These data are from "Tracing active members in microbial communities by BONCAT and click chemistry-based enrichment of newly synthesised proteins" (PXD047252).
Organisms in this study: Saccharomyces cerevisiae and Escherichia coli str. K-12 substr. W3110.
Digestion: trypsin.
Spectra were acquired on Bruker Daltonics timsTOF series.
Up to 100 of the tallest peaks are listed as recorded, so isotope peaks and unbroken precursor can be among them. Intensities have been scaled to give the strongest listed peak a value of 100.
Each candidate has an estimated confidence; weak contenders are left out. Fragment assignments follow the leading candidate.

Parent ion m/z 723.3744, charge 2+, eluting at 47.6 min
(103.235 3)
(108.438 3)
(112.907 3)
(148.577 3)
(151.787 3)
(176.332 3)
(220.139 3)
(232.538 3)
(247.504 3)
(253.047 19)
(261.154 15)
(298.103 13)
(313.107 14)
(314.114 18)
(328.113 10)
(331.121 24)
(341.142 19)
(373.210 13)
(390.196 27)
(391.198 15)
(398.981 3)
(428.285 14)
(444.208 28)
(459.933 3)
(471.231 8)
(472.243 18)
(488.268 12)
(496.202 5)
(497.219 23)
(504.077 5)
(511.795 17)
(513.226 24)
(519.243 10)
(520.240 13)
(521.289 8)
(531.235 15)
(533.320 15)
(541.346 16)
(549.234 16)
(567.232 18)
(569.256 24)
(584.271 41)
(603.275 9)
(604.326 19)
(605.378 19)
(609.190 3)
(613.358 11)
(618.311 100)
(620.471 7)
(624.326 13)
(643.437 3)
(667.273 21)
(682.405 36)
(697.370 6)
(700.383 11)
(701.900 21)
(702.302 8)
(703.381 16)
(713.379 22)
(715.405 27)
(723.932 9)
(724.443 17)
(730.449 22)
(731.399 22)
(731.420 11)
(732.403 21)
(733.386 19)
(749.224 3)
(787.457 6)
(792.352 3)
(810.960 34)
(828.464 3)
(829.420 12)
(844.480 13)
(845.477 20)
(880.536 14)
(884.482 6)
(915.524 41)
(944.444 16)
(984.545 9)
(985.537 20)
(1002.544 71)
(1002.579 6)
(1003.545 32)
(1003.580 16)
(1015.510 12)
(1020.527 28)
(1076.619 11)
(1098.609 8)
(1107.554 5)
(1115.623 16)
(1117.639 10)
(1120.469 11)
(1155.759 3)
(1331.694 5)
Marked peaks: {"261.15": "y3", "331.12": "b3", "390.20": "y4", "391.20": "y4 M+1", "444.21": "b4", "513.23": "b5-H2O", "519.24": "y5", "531.24": "b5", "584.27": "b6-H2O", "618.31": "y6", "713.38": "y7-H2O", "731.40": "y7", "844.48": "y8", "915.52": "y9", "984.55": "y10-H2O", "985.54": "y10-NH3", "1002.54": "y10", "1003.55": "y10 M+1", "1098.61": "y11-NH3", "1115.62": "y11", "1331.69": "y13"}
Top hit: [+43.0058]-ASEISALIVEEGGK (confidence 90%)
Mass error: -4.6 ppm | Bonds covered: 10 of 13 | Protein: Lactaldehyde dehydrogenase (aldA, P25553) | Residues: 83-96 | Taxon: Escherichia coli | Neutral mass: 1444.734 Da